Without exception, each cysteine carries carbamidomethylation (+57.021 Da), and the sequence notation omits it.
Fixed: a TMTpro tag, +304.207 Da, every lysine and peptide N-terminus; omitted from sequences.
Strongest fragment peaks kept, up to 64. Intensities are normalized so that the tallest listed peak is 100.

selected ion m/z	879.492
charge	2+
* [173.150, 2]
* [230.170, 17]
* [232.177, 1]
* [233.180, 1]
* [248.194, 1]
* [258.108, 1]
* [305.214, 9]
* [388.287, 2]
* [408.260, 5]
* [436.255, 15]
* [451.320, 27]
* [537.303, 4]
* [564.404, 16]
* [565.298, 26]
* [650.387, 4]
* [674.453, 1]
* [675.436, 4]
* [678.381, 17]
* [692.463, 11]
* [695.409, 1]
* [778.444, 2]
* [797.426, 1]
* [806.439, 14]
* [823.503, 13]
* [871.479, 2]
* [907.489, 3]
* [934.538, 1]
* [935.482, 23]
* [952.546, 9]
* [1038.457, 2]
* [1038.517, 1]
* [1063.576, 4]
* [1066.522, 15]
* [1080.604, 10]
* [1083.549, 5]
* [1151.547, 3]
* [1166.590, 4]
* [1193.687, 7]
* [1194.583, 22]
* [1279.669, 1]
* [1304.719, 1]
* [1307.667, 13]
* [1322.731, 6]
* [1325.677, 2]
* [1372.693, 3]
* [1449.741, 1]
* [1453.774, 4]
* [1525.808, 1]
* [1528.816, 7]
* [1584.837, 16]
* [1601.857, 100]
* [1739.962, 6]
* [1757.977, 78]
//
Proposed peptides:
* MEIQEMQLK: 0.50
* MELQEMQLK: 0.45
The sequence fits with Ile and with Leu.
Neutral mass: 1756.969 Da
Annotation for the first candidate: 258.108 internal QE; 305.214 whole tag; 408.260 a1; 436.255 b1; 451.320 y1; 537.303 a2; 564.404 y2; 565.298 b2; 650.387 a3; 674.453 y3-H2O; 675.436 y3-NH3; 678.381 b3; 692.463 y3; 778.444 a4; 806.439 b4; 823.503 y4; 907.489 a5; 934.538 y5-H2O; 935.482 b5; 952.546 y5; 1063.576 y6-NH3; 1066.522 b6; 1080.604 y6; 1166.590 a7; 1193.687 y7; 1194.583 b7; 1279.669 a8; 1304.719 y8-H2O; 1307.667 b8; 1322.731 y8; 1757.977 precursor

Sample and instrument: Material from Python bivittatus was analysed. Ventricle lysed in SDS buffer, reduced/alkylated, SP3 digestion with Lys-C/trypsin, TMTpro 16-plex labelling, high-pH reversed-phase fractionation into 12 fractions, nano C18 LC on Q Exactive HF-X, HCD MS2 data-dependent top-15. The sample: material: heart ventricle tissue; mixed: pooled feeding timepoints (TMT multiplex). Protein digestion was performed with trypsin. Spectra from Q Exactive HF-X. Multiply charged fragments may be listed at their singly charged m/z, since the data were charge-deconvoluted.